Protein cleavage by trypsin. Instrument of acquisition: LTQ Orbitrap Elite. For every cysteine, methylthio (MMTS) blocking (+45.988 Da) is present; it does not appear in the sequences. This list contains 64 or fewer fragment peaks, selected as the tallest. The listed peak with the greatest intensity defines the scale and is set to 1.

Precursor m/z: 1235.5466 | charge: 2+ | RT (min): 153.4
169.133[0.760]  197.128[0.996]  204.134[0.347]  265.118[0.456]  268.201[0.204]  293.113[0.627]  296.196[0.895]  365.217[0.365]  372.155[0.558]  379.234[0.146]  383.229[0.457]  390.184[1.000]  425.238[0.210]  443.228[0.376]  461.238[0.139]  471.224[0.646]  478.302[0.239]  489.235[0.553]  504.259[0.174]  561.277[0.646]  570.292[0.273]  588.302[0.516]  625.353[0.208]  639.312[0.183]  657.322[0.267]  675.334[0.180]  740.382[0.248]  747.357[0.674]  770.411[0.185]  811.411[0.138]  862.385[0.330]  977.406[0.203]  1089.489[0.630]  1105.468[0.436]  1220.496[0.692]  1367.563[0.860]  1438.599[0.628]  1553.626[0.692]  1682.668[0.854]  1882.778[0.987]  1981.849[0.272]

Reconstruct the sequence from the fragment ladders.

The precursor appears at m/z 1235.5466 with charge 2+; its neutral mass is 2469.079 Da.

Beginning at water plus a proton (19.018), read the y ions from the C-terminus:
y2 204.134: +185.116 = a gap consistent with G + K
y4 504.259: +300.125 = a gap consistent with H + Y, or N + W
y5 561.277: +57.018 = G
y6 747.357: +186.080 = W
y7 862.385: +115.028 = D
y8 977.406: +115.021 = D
y9 1105.468: +128.062 = Q
y10 1220.496: +115.028 = D
y11 1367.563: +147.067 = F
y12 1438.599: +71.036 = A
y13 1553.626: +115.027 = D
y14 1682.668: +129.042 = E
y16 1882.778: +200.110 = a gap consistent with L/I + S, or T + V
y17 1981.849: +99.071 = V
From the final y ion to the full peptide (MH+): 488.24 = an unread stretch

The b series goes from the N-terminus, and its starting value is a proton (1.007):
b2 293.113: +292.106 = a gap consistent with E + Y
b4 489.235: +196.122 = a gap consistent with P + V
b5 588.302: +99.067 = V
b6 675.334: +87.032 = S

b 675.334 plus y 1682.668 differs from the neutral mass plus two protons by 113.09 = L/I

These singly charged ions give only part of the sequence: <292.106><196.122>VSLEDAFDQDDWG<300.125><185.116>. L is written for L/I.

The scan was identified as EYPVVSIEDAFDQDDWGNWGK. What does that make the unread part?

The gap of 292.106 is EY, calculated 292.106.
The gap of 196.122 is PV, calculated 196.121.
The gap of 300.125 is NW, calculated 300.122.
The gap of 185.116 is GK, calculated 185.116.
Its calculated mass is 2469.076 Da, and the precursor gives 2469.079.

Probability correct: 99%
Annotated peaks: 204.13 y(2); 504.26 y(4); 561.28 y(5); 747.36 y(6); 862.39 y(7); 977.41 y(8); 1105.47 y(9); 1220.50 y(10); 1367.56 y(11); 1438.60 y(12); 1553.63 y(13); 1682.67 y(14); 1882.78 y(16); 1981.85 y(17); 1089.49 y(19)^2; 293.11 b(2); 489.24 b(4); 588.30 b(5); 675.33 b(6); 372.16 b(3)-H2O; 471.22 b(4)-H2O; 570.29 b(5)-H2O; 657.32 b(6)-H2O; 770.41 b(7)-H2O; 265.12 a(2); 461.24 a(4); 169.13 internal PV-CO; 197.13 internal PV; 296.20 internal PVV; 383.23 internal PVVS; 625.35 internal PVVSIE